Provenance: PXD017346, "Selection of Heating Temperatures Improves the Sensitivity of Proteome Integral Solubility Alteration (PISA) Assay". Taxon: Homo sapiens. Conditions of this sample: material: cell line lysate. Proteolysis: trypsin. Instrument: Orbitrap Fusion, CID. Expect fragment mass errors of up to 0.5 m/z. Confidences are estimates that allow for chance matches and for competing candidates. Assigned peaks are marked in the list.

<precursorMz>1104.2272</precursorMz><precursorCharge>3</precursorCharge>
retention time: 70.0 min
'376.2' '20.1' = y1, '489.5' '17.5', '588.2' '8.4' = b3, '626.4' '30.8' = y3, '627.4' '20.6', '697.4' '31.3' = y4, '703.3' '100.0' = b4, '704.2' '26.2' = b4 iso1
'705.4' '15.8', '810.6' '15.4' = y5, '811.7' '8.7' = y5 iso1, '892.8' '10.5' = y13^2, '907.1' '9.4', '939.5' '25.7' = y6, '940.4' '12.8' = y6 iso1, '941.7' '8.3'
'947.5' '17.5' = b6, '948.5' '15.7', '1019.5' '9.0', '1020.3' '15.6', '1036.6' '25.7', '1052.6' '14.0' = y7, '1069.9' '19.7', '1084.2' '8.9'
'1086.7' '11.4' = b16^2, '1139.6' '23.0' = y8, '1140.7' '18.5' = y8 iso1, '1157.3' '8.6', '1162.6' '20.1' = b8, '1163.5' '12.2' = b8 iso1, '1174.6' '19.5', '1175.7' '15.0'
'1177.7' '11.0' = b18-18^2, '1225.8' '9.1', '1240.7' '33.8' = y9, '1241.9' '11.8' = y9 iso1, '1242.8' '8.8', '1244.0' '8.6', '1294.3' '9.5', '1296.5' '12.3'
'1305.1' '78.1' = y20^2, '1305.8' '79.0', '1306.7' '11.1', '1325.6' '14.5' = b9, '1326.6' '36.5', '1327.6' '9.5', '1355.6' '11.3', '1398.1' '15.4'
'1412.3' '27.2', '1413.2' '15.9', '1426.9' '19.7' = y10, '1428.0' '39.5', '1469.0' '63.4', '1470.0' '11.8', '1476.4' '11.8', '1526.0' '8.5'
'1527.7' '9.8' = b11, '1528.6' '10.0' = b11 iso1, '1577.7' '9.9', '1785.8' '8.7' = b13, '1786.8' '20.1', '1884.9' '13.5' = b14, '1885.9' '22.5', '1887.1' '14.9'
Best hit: [TMT6plex]-MNLDPFSQYSDEEVWTSLELAHLK[TMT6plex]
Posterior probability: 99%
Other candidates: none
PTMs: a TMT 6/10/11-plex tag on the N-terminus and a TMT 6/10/11-plex tag on K24
Theoretical neutral mass: 3309.6633 Da
Precursor mass error: -1.1 ppm
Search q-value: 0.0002
Protein match: Multidrug resistance-associated protein 1 (ABCC1, P33527)
Precursor neutral mass: 3309.660 Da
Order not fixed by the main ion series: M1-L3, P5-F6, S7-Q8, S10-D11, H22-L23